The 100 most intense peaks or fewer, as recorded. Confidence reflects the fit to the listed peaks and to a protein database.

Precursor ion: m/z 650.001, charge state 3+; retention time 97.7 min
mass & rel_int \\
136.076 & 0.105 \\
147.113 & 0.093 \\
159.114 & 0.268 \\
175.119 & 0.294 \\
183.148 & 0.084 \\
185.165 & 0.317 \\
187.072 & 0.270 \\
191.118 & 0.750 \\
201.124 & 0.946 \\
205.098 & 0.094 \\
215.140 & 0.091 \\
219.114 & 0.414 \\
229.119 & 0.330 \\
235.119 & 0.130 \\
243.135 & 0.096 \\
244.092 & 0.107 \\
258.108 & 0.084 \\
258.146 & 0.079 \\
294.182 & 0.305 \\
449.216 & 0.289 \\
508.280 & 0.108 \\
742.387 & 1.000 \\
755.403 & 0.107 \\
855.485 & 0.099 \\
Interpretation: FAGEGFEIELIPHVDFK (0.90)
Modifications: none; Elemental formula: C93H134N20O26; Matched intensity: 61%; Bond coverage: 6 of 16; Residues the ladder does not order: F1-A2, G3-L10, P12-H13, V14-D15
Assignments: y1 = 147.113, int(GE) = 187.072, a2 = 191.118, int(GF) = 205.098, int(EI-CO) = 215.140, b2 = 219.114, int(PH) = 235.119, int(EI) = 243.135, int(GEG) = 244.092, int(AGE) = 258.108, y2 = 294.182, int(PHVD) = 449.216, y4 = 508.280, y6 = 742.387, y7 = 855.485

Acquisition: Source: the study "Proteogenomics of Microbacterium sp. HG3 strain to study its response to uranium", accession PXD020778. Sample from Microbacterium sp. Sample details: strain: HG3. The enzyme used for digestion was trypsin. Spectra were acquired on Q Exactive HF.